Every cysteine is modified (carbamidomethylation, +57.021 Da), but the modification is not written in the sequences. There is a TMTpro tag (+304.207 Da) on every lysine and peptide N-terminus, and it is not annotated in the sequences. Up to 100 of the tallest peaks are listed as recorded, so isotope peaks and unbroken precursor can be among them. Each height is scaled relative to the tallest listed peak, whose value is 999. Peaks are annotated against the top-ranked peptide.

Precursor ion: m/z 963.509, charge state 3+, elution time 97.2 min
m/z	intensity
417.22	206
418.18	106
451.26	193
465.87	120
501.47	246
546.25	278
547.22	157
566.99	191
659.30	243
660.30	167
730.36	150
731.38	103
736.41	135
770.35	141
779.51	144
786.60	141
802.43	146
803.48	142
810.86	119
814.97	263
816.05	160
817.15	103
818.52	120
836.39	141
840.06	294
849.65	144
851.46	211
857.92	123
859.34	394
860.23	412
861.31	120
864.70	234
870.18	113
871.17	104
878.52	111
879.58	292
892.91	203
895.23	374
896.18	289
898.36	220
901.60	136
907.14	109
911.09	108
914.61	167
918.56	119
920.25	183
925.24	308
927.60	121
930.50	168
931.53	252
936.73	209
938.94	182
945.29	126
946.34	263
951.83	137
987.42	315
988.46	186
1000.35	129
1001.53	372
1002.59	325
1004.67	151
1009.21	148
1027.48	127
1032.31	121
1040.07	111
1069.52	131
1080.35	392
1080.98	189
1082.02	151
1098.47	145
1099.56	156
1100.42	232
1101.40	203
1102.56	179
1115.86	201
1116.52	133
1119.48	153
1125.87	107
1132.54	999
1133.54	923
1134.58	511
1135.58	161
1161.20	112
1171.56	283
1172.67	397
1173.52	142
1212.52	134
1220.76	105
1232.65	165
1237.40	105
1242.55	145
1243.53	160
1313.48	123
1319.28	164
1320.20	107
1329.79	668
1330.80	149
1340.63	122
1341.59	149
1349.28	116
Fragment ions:
417.22 → y4
546.25 → y5 +E
659.30 → y6 +L
730.36 → y7 +A
859.34 → y8 +E
987.42 → y9 +Q
1171.56 → y11 +AL
1242.55 → y12 +A
802.43 → b5
930.50 → b7 +GA
1001.53 → b8 +A
1132.54 → b9 +M
895.23 → b17^2
1080.35 → b20^2 +LQE
1100.42 → y10 or y23^2
988.46 → y9 M+1
Best match: PSSLLGAAMPASTSAAALQEALENAGR
Confidence: secure
Chemical formula: C116[13C]7H207N33[15N]2O42S | Bonds covered: 13 of 26 | From protein: Nuclear pore complex protein Nup155 (NUP155, O75694) | Species: Homo sapiens | Observed mass: 2887.505 Da

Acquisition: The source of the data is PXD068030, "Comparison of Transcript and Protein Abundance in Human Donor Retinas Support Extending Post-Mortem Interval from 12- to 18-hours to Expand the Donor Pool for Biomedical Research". Sampled organism(s): Homo sapiens. The peptides result from digestion with trypsin. Data were collected with CID fragmentation on Orbitrap Eclipse. Expect fragment mass errors of up to 0.5 m/z.